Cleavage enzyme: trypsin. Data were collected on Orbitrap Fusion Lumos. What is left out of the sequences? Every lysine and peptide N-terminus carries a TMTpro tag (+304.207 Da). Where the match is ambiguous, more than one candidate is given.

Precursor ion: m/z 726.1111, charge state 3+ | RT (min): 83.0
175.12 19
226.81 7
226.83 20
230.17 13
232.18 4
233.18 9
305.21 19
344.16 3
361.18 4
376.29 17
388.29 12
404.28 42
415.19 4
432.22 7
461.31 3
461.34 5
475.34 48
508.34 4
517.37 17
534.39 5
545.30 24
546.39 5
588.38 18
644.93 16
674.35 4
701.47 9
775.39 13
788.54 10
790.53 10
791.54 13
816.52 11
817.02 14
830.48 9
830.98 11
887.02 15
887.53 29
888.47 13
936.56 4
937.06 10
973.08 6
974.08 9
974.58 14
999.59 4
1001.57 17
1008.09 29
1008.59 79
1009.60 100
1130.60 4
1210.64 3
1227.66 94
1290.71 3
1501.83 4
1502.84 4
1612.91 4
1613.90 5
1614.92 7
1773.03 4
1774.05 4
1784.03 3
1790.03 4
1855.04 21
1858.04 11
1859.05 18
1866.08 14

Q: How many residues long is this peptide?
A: Its length is 14 residues.

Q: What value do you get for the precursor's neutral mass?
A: Multiplying (m/z − 1.00728) by 3 gives a neutral mass of 2175.311 Da.

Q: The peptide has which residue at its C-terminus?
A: Arginine, i.e. R.

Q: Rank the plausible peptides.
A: VLKPELLTEIAGER - 0.99

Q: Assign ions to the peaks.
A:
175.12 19 y1
226.81 7 unassigned
226.83 20 unassigned
230.17 13 unassigned
232.18 4 unassigned
233.18 9 unassigned
305.21 19 cleaved tag
344.16 3 y3-NH3
361.18 4 y3
376.29 17 a1
388.29 12 unassigned
404.28 42 b1
415.19 4 y4-NH3
432.22 7 y4
461.31 3 unassigned
461.34 5 unassigned
475.34 48 b3++
508.34 4 unassigned
517.37 17 b2
534.39 5 unassigned
545.30 24 y5
546.39 5 int. LK
588.38 18 b5++
644.93 16 b6++
674.35 4 y6
701.47 9 b7++
775.39 13 y7
788.54 10 unassigned
790.53 10 unassigned
791.54 13 unassigned
816.52 11 b9++
817.02 14 b9++ isotope
830.48 9 y12++
830.98 11 y12++ isotope
887.02 15 y13++
887.53 29 y13++ isotope
888.47 13 y8
936.56 4 unassigned
937.06 10 unassigned
973.08 6 unassigned
974.08 9 unassigned
974.58 14 unassigned
999.59 4 unassigned
1001.57 17 y9
1008.09 29 unassigned
1008.59 79 unassigned
1009.60 100 unassigned
1130.60 4 y10
1210.64 3 y11-NH3
1227.66 94 y11
1290.71 3 unassigned
1501.83 4 unassigned
1502.84 4 unassigned
1612.91 4 unassigned
1613.90 5 unassigned
1614.92 7 unassigned
1773.03 4 y13
1774.05 4 y13 isotope
1784.03 3 unassigned
1790.03 4 unassigned
1855.04 21 unassigned
1858.04 11 unassigned
1859.05 18 unassigned
1866.08 14 unassigned

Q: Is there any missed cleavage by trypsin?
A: No missed cleavages.

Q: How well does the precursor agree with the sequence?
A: The m/z should be 726.1114 in theory, so the error is -0.4 ppm.

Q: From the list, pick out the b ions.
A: b1, b2, b3, b5, b6, b7 and b9.